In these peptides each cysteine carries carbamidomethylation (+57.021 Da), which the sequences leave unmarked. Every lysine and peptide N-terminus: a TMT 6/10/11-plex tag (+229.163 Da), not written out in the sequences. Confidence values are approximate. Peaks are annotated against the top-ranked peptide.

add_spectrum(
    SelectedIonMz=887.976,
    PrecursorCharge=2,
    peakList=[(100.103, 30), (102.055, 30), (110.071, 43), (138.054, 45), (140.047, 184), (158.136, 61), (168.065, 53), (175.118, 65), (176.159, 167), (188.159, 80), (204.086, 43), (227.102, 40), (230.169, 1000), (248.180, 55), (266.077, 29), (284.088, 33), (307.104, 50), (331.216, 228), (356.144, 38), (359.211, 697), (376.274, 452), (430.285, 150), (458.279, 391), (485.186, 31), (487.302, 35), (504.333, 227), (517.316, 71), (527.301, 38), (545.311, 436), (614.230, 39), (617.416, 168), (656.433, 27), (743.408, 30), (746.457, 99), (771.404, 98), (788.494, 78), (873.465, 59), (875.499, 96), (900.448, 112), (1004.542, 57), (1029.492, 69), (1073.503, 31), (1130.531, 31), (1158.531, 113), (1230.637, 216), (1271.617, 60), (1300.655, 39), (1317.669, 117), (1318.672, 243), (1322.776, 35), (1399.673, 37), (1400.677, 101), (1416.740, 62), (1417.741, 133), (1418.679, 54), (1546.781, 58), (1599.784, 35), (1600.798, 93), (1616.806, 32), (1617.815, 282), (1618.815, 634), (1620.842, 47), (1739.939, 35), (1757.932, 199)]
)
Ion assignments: 376.274 = y1 +K, 504.333 = y2 +Q, 617.416 = y3 +L, 746.457 = y4 +E, 875.499 = y5 +E, 1004.542 = y6 +E, 1230.637 = y8 +PE, 1317.669 = y9 +S, 1416.740 = y10 +V, 359.211 = b1 +E, 458.279 = b2 +V, 545.311 = b3 +S, 771.404 = b5 +PE, 900.448 = b6 +E, 1029.492 = b7 +E, 1158.531 = b8 +E, 1271.617 = b9 +L, 1399.673 = b10 +Q, 487.302 = y2-NH3, 527.301 = b3-H2O, 331.216 = a1, 430.285 = a2, 517.316 = a3, 743.408 = a5, 1130.531 = a8, 227.102 = internal PE, 356.144 = internal PEE, 485.186 = internal PEEE, 614.230 = internal PEEEE, 102.055 = imm. E, 230.169 = whole tag
Best candidate: EVSPEEEELQK
Confidence: almost certain
Modifications: only the fixed ones
Formula: C71[13C]8H129N15[15N]2O28
Monoisotopic mass: 1773.9402 Da
Share of listed intensity explained: 63%
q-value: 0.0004
From protein: CAP-Gly domain-containing protein (NEMVEDRAFT_v1g186704, A7S7S7)
Taxon: Nematostella vectensis
Residues the ladder does not order: P4-E5

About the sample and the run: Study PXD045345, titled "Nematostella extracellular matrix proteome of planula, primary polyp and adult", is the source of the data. The biological source of the sample is Nematostella vectensis. Sample conditions: material: decellularized mesoglea (extracellular matrix). Peptides were produced with trypsin as the protease. The experiment used Q Exactive as its mass spectrometer.